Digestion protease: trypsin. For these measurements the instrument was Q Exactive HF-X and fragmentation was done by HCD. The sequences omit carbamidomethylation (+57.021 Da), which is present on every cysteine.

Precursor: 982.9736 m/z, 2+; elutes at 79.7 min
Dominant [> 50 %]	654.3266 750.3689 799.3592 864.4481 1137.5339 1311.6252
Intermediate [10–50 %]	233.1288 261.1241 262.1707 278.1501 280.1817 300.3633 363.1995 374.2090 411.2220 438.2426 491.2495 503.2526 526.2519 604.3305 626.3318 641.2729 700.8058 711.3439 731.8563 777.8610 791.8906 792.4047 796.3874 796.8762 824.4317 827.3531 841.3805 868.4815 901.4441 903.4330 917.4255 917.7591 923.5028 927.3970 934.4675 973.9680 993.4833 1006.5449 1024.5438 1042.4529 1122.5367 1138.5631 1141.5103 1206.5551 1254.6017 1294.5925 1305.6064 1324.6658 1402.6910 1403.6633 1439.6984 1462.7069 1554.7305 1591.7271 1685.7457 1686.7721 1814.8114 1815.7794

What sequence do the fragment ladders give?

Since the precursor at m/z 982.9736 has charge 2+, its neutral mass is 1963.933 Da.

Series: y; read from: C-terminus; start: water plus a proton (19.018):
y(n) 280.1817: +261.1639 = a gap that this step does not resolve
y(n) 411.2220: +131.0403 = M
y(n) 526.2519: +115.0299 = D
y(n) 641.2729: +115.0210 = D
y(n) 827.3531: +186.0802 = W
y(n) 1042.4529: +215.0998 = a mass that would fit N + T, or Q + S
y(n) 1462.7069: +420.2540 = a gap that this step does not resolve
Beyond the last y ion, up to the whole peptide (MH+): 502.23 = a gap that this step does not resolve

b series, reading in from the N-terminus, initial value a proton (1.007):
b2 261.1241: +260.1168 = a mass that would fit L/I + M(+15.99), or P + Y
b3 374.2090: +113.0849 = L/I
b4 503.2526: +129.0436 = E
b(n) 923.5028: +420.2502 = a gap that this step does not resolve
b(n) 1024.5438: +101.0410 = T
b(n) 1324.6658: +300.1220 = a mass that would fit H + Y, or N + W
b(n) 1439.6984: +115.0326 = D
b(n) 1554.7305: +115.0321 = D
b(n) 1814.8114: +260.0809 = a mass that would fit E + M
Delta (MH+ - H2O - last b): 132.12 = K(+4.03)

Joining the ladders at b 1024.5438 and y 827.3531: 114.05 = N
Joining the ladders at b 1814.8114 and y 280.1817: 129.05 = E

These singly charged ions give only part of the sequence: [260.1168]LE[420.2502]TNWDDMEK(+4). Read L as L or I.

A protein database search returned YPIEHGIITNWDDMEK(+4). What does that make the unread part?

260.1168 Da is YP, whose residues add up to 260.116.
420.2502 Da is HGII, whose residues add up to 420.249.
Calculated mass 1963.929 Da; observed 1963.933 Da.

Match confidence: 99%
Peaks accounted for: 654.3266 -> b11-NH3++ | 1137.5339 -> y9-H2O | 526.2519 -> y4 | 731.8563 -> y12++ | 411.2220 -> y3 | 923.5028 -> b8 | 973.9680 -> precursor-H2O++ | 901.4441 -> y15++ | 1462.7069 -> y12 | 1042.4529 -> y8 | 1554.7305 -> b13 | 261.1241 -> b2 | 233.1288 -> a2 | 280.1817 -> y2 | 777.8610 -> b13++ | 262.1707 -> y2-H2O | 1439.6984 -> b12 | 792.4047 -> b7-H2O | 641.2729 -> y5 | 711.3439 -> b12-H2O++ | 796.3874 -> y13++ | 827.3531 -> y6 | 503.2526 -> b4 | 1324.6658 -> b11 | 374.2090 -> b3 | 1591.7271 -> y13 | 1814.8114 -> b15 | 1685.7457 -> b14 | 1024.5438 -> b9 | 1006.5449 -> b9-H2O